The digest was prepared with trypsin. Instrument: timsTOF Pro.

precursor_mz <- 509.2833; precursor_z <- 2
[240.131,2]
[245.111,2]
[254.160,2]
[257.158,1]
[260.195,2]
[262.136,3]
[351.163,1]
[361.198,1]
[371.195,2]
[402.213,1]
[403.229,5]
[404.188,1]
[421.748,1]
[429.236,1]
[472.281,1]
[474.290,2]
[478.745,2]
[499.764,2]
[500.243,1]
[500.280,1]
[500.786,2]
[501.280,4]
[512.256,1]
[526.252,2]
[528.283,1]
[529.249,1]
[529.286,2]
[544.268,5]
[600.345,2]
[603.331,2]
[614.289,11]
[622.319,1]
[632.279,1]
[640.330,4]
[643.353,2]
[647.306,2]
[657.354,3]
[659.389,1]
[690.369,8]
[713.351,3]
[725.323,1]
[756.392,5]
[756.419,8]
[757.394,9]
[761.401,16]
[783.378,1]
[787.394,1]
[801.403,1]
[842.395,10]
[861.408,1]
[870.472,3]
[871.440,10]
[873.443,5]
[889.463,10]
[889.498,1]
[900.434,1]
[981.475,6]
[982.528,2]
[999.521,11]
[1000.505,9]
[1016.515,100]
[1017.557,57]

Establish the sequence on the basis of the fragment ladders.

For the precursor at m/z 509.2833 in charge state 2+, the neutral mass is 1016.552 Da.

y ladder from the C-terminus, baseline water + proton = 19.018:
y2 262.136: +243.118 = possibly D + K, or G + W, or R + S
y4 474.290: +212.154 = possibly L/I + V
y5 603.331: +129.041 = E
y6 690.369: +87.038 = S
y7 761.401: +71.032 = A
y8 889.463: +128.062 = Q
The last y ion falls 128.10 short of MH+, which corresponds to K

We read the b series from the N-terminus, starting from a proton (1.007):
b2 257.158: +256.151 = possibly K + Q
b(n) 544.268: +287.110 = possibly T + W
b(n) 657.354: +113.086 = L/I
b(n) 756.419: +99.065 = V
b(n) 871.440: +115.021 = D
How far from the last b ion to MH+ minus water? 128.11 = K

Matched to KQASELVDK, 1016.550 Da calc. The ladders do not distinguish L from I.

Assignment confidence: 99%
Peak labels: 240.131 [b2-NH3], 245.111 [y2-NH3], 257.158 [b2], 262.136 [y2], 474.290 [y4], 500.280 [parent-H2O++], 500.786 [parent-H2O++ iso1], 526.252 [b5-H2O], 544.268 [b5], 603.331 [y5], 640.330 [b6-NH3], 657.354 [b6], 690.369 [y6], 756.419 [b7], 761.401 [y7], 871.440 [b8], 889.463 [y8], 1017.557 [parent]
Likely also present: GVGREDVER (2+), giving 403.229 [y3], 614.289 [b6], 713.351 [b7], 842.395 [b8]